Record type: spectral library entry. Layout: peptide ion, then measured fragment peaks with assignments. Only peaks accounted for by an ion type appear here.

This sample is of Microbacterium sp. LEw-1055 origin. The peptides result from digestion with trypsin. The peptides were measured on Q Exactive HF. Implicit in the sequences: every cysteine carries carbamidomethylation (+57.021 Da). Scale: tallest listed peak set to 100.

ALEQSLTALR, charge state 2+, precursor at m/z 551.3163
mz 86.097, rel_int 100, label immonium L/I
mz 157.133, rel_int 73, label a2
mz 185.129, rel_int 37, label b2
mz 660.402, rel_int 25, label y6
mz 175.119, rel_int 20, label y1
mz 84.045, rel_int 19, label immonium E-H2O
mz 917.506, rel_int 19, label y8
mz 102.055, rel_int 11, label immonium E
mz 460.288, rel_int 8, label y4
mz 788.466, rel_int 7, label y7
mz 573.373, rel_int 6, label y5
Reliability: firm

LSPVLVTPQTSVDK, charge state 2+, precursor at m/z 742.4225
mz 774.397, rel_int 100, label y7
mz 310.212, rel_int 75, label int(PVL)
mz 1087.595, rel_int 57, label y10
mz 974.511, rel_int 49, label y9
mz 280.166, rel_int 34, label b3-H2O
mz 201.123, rel_int 20, label b2
mz 397.244, rel_int 17, label b4
mz 327.165, rel_int 16, label int(TPQ)
mz 549.287, rel_int 16, label y5
mz 129.102, rel_int 13, label y1-H2O
mz 409.281, rel_int 13, label int(PVLV)
mz 448.238, rel_int 12, label y4
mz 173.128, rel_int 12, label a2
mz 284.161, rel_int 12, label int(SPV)
Reliability: firm